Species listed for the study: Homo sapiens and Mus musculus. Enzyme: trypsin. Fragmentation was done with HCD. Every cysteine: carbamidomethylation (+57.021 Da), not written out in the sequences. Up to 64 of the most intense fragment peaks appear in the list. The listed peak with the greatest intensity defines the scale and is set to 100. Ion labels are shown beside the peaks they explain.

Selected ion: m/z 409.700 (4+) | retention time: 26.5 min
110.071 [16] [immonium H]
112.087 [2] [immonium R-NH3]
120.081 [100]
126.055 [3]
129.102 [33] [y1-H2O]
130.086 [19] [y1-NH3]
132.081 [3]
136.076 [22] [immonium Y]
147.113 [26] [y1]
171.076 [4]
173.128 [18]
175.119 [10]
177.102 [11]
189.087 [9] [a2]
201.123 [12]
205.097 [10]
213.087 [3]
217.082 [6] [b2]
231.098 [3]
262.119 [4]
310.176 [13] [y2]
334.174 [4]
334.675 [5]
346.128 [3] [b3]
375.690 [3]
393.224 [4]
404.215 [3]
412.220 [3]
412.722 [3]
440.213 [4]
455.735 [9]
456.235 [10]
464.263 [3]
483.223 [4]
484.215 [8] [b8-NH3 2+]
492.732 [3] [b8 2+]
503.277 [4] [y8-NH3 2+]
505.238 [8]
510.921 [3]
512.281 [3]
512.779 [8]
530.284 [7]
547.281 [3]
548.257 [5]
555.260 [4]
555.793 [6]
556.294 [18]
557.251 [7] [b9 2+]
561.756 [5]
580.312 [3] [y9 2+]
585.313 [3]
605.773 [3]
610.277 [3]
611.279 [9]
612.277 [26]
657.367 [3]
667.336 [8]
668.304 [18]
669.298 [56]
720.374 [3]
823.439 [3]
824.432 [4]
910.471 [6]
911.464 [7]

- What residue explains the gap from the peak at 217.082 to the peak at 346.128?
  Observed difference: 129.046. Matching residue: glutamate (E). Residue mass: 129.043.

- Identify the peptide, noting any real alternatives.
  SEEMHRLTENVYK
Conf.: near certain, 99%

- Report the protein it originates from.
  BAR/IMD domain-containing adapter protein 2 (BAIAP2, Q9UQB8, Homo sapiens), residues 6 to 18 (shared; other genes: 1).

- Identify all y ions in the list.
  y1, y2 and y9.